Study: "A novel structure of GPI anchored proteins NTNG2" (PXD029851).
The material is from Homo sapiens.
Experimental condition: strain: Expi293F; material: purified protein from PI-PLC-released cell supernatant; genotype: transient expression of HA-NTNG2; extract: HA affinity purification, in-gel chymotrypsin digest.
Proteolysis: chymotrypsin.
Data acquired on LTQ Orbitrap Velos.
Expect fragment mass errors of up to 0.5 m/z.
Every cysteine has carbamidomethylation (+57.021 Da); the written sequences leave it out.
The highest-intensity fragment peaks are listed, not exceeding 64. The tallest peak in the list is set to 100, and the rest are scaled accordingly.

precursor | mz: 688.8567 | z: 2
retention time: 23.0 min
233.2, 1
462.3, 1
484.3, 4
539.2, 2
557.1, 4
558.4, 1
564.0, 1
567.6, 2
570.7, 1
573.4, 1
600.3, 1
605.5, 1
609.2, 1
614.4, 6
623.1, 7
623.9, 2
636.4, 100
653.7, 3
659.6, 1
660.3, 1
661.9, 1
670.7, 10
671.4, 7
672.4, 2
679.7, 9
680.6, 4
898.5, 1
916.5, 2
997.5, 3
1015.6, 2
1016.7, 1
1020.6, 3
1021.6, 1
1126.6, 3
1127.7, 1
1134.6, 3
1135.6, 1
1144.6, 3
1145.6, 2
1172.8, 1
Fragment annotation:
| m/z | ion |
|---|---|
| 233.2 | y2 |
| 671.4 | y6 |
| 672.4 | y6 M+1 |
| 679.7 | precursor-H2O++ |
| 916.5 | b8 |
| 997.5 | b9-H2O |
| 1015.6 | b9 |
| 1016.7 | b9 M+1 |
| 1020.6 | y9 |
| 1021.6 | y9 M+1 |
| 1126.6 | b10-H2O |
| 1134.6 | y10 |
| 1135.6 | y10 M+1 |
| 1144.6 | b10 |
| 1145.6 | b10 M+1 |
Sequence: EINPDHPIVETL
Match probability: 99%
Mods: none
Molecular formula: C61H97N15O21
Source protein: Heat shock protein HSP 90-beta (HSP90AB1, P08238)
Neutral mass: 1375.699 Da
Residues the ladder does not order: E1-I2, P4-H6, P7-I8, T11-L12